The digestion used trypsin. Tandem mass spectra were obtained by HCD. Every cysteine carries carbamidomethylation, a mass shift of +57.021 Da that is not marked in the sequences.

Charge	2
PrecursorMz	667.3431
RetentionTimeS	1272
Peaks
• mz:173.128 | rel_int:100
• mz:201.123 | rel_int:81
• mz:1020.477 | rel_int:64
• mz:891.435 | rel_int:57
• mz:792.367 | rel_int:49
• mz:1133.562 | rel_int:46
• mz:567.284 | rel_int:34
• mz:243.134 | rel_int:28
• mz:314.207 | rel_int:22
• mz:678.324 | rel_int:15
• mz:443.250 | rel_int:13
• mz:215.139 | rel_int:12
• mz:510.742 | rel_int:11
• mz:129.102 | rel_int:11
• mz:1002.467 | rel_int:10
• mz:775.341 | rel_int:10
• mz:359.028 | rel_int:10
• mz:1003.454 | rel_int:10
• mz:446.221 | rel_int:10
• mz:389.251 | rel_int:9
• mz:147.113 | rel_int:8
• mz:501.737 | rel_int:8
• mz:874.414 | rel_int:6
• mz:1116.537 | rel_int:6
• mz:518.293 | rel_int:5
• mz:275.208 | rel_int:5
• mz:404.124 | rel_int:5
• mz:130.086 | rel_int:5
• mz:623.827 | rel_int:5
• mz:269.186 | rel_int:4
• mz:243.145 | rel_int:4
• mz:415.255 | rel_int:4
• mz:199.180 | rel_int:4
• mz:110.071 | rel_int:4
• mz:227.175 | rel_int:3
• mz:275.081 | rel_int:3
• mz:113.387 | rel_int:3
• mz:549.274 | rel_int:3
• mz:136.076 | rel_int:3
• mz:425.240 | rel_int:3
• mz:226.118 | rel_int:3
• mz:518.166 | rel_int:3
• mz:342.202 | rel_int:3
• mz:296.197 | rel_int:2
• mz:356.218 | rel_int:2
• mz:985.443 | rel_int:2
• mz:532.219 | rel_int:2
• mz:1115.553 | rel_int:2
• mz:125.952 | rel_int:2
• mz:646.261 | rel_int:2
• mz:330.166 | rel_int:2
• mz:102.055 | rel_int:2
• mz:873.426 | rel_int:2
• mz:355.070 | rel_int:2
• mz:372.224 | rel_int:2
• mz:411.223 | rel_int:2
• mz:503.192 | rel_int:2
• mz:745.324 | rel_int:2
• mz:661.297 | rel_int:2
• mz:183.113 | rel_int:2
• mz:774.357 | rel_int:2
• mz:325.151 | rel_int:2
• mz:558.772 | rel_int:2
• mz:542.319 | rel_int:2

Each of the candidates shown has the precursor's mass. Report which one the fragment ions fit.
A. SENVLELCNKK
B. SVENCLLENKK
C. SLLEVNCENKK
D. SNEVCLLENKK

C, namely SLLEVNCENKK.

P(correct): 0.99
What each peak is:
* 173.128 = a2
* 201.123 = b2
* 1020.477 = y8
* 891.435 = y7
* 792.367 = y6
* 1133.562 = y9
* 567.284 = y9²⁺
* 243.134 = int. LE
* 314.207 = b3
* 678.324 = y5
* 443.250 = b4
* 215.139 = int. LE-CO
* 510.742 = y8²⁺
* 129.102 = y1-H2O
* 1002.467 = y8-H2O
* 775.341 = y6-NH3
* 1003.454 = y8-NH3
* 446.221 = y7²⁺
* 389.251 = y3
* 147.113 = y1
* 501.737 = y8-H2O²⁺
* 874.414 = y7-NH3
* 1116.537 = y9-NH3
* 518.293 = y4
* 275.208 = y2
* 404.124 = int. NCE
* 130.086 = y1-NH3
* 623.827 = y10²⁺
* 243.145 = int. NK
* 415.255 = a4
* 199.180 = int. LL-CO
* 227.175 = int. LL
* 275.081 = int. NC
* 425.240 = b4-H2O
* 518.166 = int. NCEN
* 342.202 = int. LEV
* 296.197 = b3-H2O
* 356.218 = int. LLE
* 532.219 = int. CENK
* 1115.553 = y9-H2O
* 102.055 = immonium E
* 873.426 = y7-H2O
* 372.224 = y3-NH3
* 503.192 = int. EVNC
* 661.297 = y5-NH3
* 183.113 = b2-H2O
* 774.357 = y6-H2O
* 558.772 = y9-NH3²⁺
* 542.319 = b5